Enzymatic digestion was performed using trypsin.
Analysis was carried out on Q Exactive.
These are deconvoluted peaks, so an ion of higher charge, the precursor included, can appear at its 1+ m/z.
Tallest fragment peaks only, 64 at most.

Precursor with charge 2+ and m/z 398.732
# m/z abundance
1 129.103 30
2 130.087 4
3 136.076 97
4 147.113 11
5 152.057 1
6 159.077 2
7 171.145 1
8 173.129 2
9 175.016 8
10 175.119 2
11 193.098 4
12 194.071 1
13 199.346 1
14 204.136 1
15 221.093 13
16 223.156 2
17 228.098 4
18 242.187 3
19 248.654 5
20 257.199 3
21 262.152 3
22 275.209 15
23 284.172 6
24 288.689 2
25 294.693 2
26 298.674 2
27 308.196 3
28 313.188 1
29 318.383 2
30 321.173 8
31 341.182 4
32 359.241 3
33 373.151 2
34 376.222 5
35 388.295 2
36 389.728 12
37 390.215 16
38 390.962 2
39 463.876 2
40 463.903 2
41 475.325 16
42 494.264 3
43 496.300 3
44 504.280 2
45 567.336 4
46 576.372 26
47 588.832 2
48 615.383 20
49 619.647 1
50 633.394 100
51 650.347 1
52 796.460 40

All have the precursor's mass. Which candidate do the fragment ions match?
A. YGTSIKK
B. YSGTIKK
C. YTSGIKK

Result: A, YGTSIKK. Matches (b and y ions) = 9 for A, 5 for B and 6 for C.

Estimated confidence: confident, 99%
Identified fragments: 129.103 is y1-H2O, 130.087 is y1-NH3, 136.076 is immonium Y, 147.113 is y1, 159.077 is int(GT), 193.098 is a2, 221.093 is b2, 242.187 is int(IK), 257.199 is y2-H2O, 275.209 is y2, 288.689 is y5++, 308.196 is y6-H2O++, 388.295 is y3, 389.728 is p-H2O++, 390.215 is p-NH3++, 475.325 is y4, 576.372 is y5, 615.383 is y6-H2O, 633.394 is y6, 650.347 is b6, 796.460 is p